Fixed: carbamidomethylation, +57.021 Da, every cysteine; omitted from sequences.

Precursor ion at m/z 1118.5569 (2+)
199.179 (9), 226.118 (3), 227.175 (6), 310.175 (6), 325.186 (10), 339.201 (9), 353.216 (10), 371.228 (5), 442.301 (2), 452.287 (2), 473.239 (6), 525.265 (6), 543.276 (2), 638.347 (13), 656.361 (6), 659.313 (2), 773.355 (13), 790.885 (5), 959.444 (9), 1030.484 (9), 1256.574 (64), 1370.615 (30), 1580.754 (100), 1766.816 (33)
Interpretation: LLGSVGEPINPEAWNWYYK
Conf.: very high, 99%
Also possible: -
Molecular formula: C107H150N24O29
Error: -0.4 ppm
Bond coverage: 12 of 18
Source protein: Acetyl-coenzyme A synthetase 1 (acsA1, Q88EH6)
Position in protein: 382-400
Species: Pseudomonas putida
Order not shown by the fragments: G3-S4, G6-E7, P8-I9, P11-E12, Y18-K19
Assigned peaks: a2 = 199.18; b2 = 227.18; y2 = 310.18; internal-PIN = 325.19; b4-H2O = 353.22; b4 = 371.23; b5-H2O = 452.29; y3 = 473.24; b7-H2O = 638.35; b7 = 656.36; y4 = 659.31; y5 = 773.36; y12^2 = 790.89; y6 = 959.44; y7 = 1030.48; y9 = 1256.57; y10 = 1370.62; y12 = 1580.75; y14 = 1766.82

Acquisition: The material is from Pseudomonas putida KT2440. The protease here was trypsin. Which instrument? LTQ Orbitrap XL.